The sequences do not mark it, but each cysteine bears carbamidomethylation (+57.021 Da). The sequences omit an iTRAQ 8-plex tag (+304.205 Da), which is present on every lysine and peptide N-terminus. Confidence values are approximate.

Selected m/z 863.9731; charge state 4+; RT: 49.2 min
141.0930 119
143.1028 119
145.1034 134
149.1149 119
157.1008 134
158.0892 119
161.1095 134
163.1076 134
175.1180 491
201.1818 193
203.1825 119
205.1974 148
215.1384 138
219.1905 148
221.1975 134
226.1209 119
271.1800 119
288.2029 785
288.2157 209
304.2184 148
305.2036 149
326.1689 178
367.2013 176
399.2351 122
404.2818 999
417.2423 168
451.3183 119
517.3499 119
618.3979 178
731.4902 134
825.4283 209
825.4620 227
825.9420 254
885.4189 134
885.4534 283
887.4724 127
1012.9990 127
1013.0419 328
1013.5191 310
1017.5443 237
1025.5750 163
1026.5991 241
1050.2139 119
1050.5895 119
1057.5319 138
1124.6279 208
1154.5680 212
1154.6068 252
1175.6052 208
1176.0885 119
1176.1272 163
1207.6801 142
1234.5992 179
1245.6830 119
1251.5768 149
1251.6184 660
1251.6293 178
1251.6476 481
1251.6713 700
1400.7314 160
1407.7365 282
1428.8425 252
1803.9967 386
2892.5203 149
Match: VLTLSERPLDFLDLERPPATPQNEEIR
Estimated confidence: almost certain, 99%
Mass error: +0.4 ppm
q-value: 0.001
Taxon: Felis catus
Ions assigned: 175.1180 = y1, 288.2029 = y2, 417.2423 = y3, 885.4534 = y7, 1057.5319 = y9, 1154.5680 = y10, 1251.6293 = y11, 1407.7365 = y12, 825.4283 = y14^2, 1013.0419 = y17^2, 1175.6052 = y20^2, 404.2818 = b1, 731.4902 = b4, 1428.8425 = b10, 1803.9967 = b13, 271.1800 = y2-NH3, 399.2351 = y3-H2O, 1234.5992 = y11-NH3, 326.1689 = internal PLD

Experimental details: Taxon: Felis catus. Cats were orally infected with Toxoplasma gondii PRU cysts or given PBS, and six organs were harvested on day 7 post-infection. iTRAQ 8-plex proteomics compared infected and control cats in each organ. Sample details: time: 7 days post-infection. Digest: trypsin. Mass spectrometer: TripleTOF 5600.